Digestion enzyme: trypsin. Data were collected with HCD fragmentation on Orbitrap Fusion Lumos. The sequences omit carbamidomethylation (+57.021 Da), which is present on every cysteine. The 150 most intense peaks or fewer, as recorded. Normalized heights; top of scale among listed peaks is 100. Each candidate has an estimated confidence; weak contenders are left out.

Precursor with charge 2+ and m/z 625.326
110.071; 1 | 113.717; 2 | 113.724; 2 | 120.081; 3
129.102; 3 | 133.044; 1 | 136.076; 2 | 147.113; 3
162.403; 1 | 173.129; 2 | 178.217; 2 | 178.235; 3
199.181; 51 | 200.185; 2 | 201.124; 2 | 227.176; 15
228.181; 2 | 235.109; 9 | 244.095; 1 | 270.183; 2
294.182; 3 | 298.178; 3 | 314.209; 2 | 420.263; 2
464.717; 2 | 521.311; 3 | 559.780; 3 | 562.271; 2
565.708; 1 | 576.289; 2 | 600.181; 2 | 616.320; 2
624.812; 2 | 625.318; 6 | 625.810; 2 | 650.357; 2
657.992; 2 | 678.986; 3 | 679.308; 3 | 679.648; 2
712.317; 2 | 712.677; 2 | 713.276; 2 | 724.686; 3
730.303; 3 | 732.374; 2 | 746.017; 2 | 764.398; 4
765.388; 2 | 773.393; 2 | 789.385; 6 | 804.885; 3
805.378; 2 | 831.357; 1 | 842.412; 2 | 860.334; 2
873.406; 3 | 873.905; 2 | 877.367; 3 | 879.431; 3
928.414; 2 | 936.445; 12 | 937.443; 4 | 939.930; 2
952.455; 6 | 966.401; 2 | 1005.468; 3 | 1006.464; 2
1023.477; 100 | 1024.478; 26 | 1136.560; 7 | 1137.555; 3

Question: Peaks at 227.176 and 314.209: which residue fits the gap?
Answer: Here the gap is 87.033, a match for serine (S) with its residue mass of 87.032.

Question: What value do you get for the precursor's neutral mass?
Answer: Using (m/z − 1.00728) × 2, the mass is 1248.637 Da.

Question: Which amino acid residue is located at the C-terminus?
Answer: Residue: lysine (K).

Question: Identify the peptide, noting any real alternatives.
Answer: IISGDNENLFK (prob. 99%)

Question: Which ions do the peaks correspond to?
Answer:
mz,ion
147.113,y1
294.182,y2
521.311,y4
650.357,y5
764.398,y6
879.431,y7
936.445,y8
1023.477,y9
1136.560,y10
227.176,b2
314.209,b3
129.102,y1-H2O
1005.468,y9-H2O
559.780,y10-H2O++
712.317,b7-NH3
199.181,a2
616.320,p-H2O++
173.129,int(IS-CO)
201.124,int(IS)
244.095,int(NE)
120.081,Imm-F
200.185,a2 isotope
228.181,b2 isotope
937.443,y8 isotope
1006.464,y9-H2O isotope
1024.478,y9 isotope
1137.555,y10 isotope

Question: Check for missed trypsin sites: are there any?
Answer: Count: 0.